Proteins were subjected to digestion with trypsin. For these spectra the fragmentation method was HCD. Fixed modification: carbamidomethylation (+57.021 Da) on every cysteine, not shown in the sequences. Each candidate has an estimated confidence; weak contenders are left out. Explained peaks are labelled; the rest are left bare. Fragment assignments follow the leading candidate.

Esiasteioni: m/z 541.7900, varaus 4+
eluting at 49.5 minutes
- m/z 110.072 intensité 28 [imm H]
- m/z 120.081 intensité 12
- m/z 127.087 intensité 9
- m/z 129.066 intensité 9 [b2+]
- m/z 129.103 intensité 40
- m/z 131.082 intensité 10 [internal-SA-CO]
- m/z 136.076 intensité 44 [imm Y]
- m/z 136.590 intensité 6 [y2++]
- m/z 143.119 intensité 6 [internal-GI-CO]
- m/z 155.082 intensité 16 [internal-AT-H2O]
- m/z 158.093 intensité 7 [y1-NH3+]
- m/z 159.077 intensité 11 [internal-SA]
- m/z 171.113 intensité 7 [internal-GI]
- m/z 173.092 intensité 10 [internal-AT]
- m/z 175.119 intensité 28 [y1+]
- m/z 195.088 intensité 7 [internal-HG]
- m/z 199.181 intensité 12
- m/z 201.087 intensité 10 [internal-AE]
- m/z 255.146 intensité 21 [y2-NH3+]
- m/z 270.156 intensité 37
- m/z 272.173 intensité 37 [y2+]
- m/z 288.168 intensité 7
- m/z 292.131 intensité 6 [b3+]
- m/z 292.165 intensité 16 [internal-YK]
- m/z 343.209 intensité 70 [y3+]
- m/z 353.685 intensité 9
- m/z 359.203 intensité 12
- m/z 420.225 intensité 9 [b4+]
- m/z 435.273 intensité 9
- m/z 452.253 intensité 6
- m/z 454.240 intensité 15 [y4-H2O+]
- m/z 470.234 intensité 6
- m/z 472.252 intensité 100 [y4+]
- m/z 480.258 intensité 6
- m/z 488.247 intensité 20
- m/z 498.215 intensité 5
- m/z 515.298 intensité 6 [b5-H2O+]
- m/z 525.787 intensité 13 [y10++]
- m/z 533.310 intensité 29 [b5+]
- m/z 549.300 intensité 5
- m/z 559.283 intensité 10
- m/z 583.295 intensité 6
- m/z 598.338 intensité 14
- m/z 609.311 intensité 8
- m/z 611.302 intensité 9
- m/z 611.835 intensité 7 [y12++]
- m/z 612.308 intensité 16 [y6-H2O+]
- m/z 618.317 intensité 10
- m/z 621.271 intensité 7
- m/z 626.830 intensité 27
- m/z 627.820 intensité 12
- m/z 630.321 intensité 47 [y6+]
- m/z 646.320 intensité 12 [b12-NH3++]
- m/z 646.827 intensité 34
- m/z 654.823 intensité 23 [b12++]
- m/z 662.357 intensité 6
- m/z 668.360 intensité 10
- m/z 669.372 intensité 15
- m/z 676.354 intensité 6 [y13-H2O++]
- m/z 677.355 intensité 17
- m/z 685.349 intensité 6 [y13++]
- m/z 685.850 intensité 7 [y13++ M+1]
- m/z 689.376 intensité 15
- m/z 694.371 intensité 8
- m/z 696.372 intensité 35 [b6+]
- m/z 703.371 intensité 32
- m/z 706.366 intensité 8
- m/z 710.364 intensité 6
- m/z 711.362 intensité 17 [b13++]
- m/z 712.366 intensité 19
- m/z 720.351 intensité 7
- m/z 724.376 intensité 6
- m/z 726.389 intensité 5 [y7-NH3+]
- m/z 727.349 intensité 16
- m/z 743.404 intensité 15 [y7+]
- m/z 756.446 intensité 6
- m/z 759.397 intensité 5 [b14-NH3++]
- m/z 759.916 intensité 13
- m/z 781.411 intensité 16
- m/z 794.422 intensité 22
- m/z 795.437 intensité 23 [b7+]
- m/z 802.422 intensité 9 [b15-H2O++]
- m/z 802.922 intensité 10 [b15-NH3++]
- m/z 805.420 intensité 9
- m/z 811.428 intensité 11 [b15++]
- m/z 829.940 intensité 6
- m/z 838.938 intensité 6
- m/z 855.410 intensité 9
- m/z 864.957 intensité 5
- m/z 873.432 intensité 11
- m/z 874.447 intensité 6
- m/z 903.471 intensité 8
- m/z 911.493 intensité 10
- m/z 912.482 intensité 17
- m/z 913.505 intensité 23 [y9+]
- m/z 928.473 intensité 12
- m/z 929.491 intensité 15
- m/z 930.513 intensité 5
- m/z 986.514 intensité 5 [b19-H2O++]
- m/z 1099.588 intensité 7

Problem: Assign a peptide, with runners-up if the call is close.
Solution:
#1 GAYKIYVM[Oxidation]ATHGILSAEAPR, 99%

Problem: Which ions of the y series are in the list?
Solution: y1, y2, y3, y4, y6, y7, y9, y10, y12 and y13.

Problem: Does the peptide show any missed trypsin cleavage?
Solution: 1 missed: after K4.

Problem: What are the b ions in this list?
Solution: b2, b3, b4, b5, b6, b7, b12, b13 and b15.

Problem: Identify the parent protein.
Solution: Phosphoribosyl pyrophosphate synthase-associated protein 1 (PRPSAP1, Q14558), residues 276 to 295.